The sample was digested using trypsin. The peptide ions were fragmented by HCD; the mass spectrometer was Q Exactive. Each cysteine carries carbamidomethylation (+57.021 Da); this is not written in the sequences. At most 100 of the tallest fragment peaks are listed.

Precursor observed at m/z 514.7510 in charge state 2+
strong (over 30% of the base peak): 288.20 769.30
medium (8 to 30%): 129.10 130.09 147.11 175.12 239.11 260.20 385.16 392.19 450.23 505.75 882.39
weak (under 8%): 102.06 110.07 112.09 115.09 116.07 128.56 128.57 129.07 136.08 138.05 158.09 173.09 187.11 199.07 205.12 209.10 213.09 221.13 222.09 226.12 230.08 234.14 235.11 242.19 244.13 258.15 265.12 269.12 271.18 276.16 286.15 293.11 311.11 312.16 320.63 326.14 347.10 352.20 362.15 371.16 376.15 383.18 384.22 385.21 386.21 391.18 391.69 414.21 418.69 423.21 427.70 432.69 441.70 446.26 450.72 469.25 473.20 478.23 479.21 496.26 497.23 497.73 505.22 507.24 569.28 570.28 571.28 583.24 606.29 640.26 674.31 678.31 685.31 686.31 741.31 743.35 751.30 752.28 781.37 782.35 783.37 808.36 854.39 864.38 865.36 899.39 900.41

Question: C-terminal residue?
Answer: Lysine [K].

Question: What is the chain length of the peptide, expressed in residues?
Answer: 8 residues long.

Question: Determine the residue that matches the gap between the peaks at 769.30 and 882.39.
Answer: The difference is 113.09, which corresponds to leucine or isoleucine (L/I), residue mass 113.08.

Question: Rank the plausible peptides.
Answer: ERHCGELK [99%]

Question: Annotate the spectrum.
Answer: 102.06 = a1+ | 110.07 = Imm-H | 112.09 = Imm-R-NH3 | 129.10 = y1-H2O+ | 130.09 = y1-NH3+ | 147.11 = y1+ | 242.19 = y2-H2O+ | 260.20 = y2+ | 269.12 = b2-NH3+ | 286.15 = b2+ | 320.63 = b5++ | 347.10 = int(CGE) | 376.15 = b6-H2O++ | 385.16 = b6++ | 423.21 = b3+ | 432.69 = b7-H2O++ | 441.70 = b7++ | 446.26 = y4+ | 450.23 = y7++ | 505.75 = p-H2O++ | 583.24 = b4+ | 606.29 = y5+ | 640.26 = b5+ | 741.31 = a6+ | 743.35 = y6+ | 751.30 = b6-H2O+ | 752.28 = b6-NH3+ | 769.30 = b6+ | 854.39 = a7+ | 864.38 = b7-H2O+ | 865.36 = b7-NH3+ | 882.39 = b7+

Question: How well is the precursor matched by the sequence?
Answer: That is an error of +0.5 ppm, since the calculated m/z is 514.7507.

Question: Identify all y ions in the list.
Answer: y1, y2, y4, y5, y6 and y7.

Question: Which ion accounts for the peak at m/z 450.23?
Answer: m/z 450.23: y7++, the last 7 residues (RHCGELK), charge 2+.